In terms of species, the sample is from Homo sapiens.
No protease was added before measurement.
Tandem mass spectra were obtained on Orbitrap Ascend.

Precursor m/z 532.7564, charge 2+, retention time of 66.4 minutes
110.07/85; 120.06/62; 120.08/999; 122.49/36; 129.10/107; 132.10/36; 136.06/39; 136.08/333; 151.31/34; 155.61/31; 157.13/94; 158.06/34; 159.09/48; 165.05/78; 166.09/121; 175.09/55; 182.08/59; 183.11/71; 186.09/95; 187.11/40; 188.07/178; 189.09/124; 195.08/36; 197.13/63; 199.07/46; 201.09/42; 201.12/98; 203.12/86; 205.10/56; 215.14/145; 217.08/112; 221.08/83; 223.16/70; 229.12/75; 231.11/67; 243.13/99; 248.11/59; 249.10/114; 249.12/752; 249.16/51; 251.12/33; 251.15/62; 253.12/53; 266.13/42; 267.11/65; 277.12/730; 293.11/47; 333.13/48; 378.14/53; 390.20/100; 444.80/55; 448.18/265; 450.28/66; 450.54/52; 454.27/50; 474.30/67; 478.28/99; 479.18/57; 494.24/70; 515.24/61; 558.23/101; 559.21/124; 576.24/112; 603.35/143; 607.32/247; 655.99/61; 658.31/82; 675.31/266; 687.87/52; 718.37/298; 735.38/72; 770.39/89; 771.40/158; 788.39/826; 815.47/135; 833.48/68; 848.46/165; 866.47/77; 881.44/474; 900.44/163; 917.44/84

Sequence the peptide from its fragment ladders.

Taking the precursor at m/z 532.7564 with its charge of 2+, we get a neutral mass of 1063.498 Da.

Series: y; read from: C-terminus; start: water plus a proton (19.018):
y1 182.08: +163.06 = Y
y3 448.18: +266.10 = perhaps E + H (order unknown)
y4 576.24: +128.06 = Q
y5 675.31: +99.07 = V
y6 788.39: +113.08 = L/I
y7 917.44: +129.05 = E
Intact peptide (MH+) less the final y ion: 147.07 = F

b ladder, read from the N-terminal end, beginning with a proton (1.007):
b2 277.12: +276.11 = perhaps E + F (order unknown)
b3 390.20: +113.08 = L/I

What the steps support is FELVQ[gap 266.10]Y; they leave the rest open. L is written for L/I.

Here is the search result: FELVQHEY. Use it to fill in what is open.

Gap 266.10 -> HE (266.102)
The peptide's calculated mass is 1063.497 Da.

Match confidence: confident
Fragment matches: 110.07: imm(H) | 120.08: imm(F) | 136.08: imm(Y) | 182.08: y1 | 215.14: int EL-CO | 243.13: int EL | 249.10: int HE-H2O | 249.12: a2 | 266.13: int QH | 267.11: int HE | 277.12: b2 | 293.11: y2-H2O | 390.20: b3 | 448.18: y3 | 478.28: int LVQH | 494.24: int VQHE | 558.23: y4-H2O | 559.21: y4-NH3 | 576.24: y4 | 675.31: y5 | 770.39: y6-H2O | 788.39: y6 | 917.44: y7